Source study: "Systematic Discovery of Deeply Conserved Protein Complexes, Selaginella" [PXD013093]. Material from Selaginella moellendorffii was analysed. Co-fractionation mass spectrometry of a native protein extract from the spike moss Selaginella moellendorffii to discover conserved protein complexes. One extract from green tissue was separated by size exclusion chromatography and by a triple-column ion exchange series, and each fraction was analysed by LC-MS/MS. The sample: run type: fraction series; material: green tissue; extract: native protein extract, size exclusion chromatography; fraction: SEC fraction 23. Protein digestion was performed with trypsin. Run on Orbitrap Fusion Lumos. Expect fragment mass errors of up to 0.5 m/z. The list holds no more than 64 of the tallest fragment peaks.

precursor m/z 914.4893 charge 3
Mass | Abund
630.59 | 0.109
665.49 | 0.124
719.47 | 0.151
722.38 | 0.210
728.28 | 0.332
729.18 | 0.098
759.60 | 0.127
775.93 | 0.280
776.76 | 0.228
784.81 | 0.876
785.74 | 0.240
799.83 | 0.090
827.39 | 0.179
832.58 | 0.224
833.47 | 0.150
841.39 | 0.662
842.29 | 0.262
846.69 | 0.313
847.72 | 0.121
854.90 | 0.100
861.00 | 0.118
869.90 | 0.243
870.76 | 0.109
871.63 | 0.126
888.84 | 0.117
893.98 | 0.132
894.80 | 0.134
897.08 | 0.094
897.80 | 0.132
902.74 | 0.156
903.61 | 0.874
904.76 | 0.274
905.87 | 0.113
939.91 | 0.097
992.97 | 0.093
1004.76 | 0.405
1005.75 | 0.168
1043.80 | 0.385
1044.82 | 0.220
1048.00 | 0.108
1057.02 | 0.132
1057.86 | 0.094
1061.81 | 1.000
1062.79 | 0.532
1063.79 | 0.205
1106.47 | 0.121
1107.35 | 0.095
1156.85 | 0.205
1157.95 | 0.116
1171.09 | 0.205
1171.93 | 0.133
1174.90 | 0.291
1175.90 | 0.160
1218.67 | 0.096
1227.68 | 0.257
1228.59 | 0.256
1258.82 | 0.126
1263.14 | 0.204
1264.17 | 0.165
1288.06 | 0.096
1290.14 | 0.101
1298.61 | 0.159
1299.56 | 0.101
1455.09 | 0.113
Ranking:
#1 ILSDNSSGNKPDLILIGTGSEVEIAAK (0.99)
Modified residues: none
Formula: C118H201N31O43
Mass error: -1.2 ppm
Share of listed intensity explained: 54%
Bond coverage: 11 of 26
Observed mass: 2740.446 Da
Residues whose order the peaks leave open: I1-I14, E21-V22, I24-A25
Identified fragments:
  630.59 y(6) or b(6)
  728.28 b(14) 2+
  759.60 y(7)
  784.81 b(15) 2+
  841.39 b(16) 2+
  846.69 y(8)
  847.72 y(8) 13C
  869.90 b(17) 2+
  903.61 y(9)
  904.76 y(9) 13C
  1004.76 y(10)
  1005.75 y(10) 13C
  1057.02 y(21) 2+ or b(21) 2+
  1061.81 y(11)
  1062.79 y(11) 13C
  1106.47 b(22) 2+
  1171.09 b(23) 2+
  1174.90 y(12)
  1175.90 y(12) 13C
  1263.14 b(25) 2+
  1288.06 y(13)
  1298.61 b(26) 2+
  1455.09 b(14)